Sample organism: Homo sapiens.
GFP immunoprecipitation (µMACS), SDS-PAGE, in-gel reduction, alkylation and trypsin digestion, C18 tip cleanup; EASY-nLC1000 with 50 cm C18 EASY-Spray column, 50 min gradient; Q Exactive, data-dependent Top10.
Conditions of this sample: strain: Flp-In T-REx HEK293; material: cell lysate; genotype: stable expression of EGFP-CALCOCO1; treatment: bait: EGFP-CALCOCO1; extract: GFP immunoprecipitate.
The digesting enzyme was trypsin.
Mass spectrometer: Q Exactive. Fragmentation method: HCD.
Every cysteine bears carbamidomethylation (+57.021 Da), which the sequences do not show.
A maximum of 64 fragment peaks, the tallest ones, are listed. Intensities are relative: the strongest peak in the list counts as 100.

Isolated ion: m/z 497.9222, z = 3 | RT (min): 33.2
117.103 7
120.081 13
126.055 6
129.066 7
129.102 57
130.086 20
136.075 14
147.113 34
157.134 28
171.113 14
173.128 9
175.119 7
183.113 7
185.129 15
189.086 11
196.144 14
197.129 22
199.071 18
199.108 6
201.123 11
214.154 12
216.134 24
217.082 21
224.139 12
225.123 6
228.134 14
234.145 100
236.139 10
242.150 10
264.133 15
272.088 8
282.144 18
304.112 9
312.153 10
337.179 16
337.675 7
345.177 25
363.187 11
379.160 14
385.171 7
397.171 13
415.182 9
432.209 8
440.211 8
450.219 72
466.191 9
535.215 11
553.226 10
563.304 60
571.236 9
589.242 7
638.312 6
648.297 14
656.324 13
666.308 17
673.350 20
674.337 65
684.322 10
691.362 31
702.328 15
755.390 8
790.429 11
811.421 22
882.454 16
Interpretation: [Acetyl]-EKDSSLVQLSESK
Estimated confidence: 0.85
Modified residues: acetylation on the N-terminus
Chemical formula: C62H106N16O26
Theoretical neutral mass: 1490.7464 Da
Mass error: -1.1 ppm
Backbone bonds with an ion: 9 of 12
Protein's organism: Homo sapiens
Fragment annotation: [(129.102, "y1-H2O"), (130.086, "y1-NH3"), (147.113, "y1"), (173.128, "int. SL-CO"), (183.113, "int. SL-H2O"), (189.086, "int. SE-CO"), (199.071, "int. SE-H2O"), (201.123, "int. SL"), (214.154, "int. QL-CO"), (216.134, "y2-H2O"), (217.082, "int. SE"), (228.134, "int. VQ"), (234.145, "y2"), (242.150, "int. QL"), (282.144, "b2-H2O"), (304.112, "int. SES"), (337.179, "y6-H2O++"), (345.177, "y3-H2O"), (363.187, "y3"), (397.171, "b3-H2O"), (415.182, "b3"), (432.209, "y4-H2O"), (450.219, "y4"), (563.304, "y5"), (571.236, "b5-H2O"), (589.242, "b5"), (673.350, "y6-H2O"), (674.337, "y6-NH3"), (684.322, "b6-H2O"), (691.362, "y6"), (702.328, "b6"), (790.429, "y7")]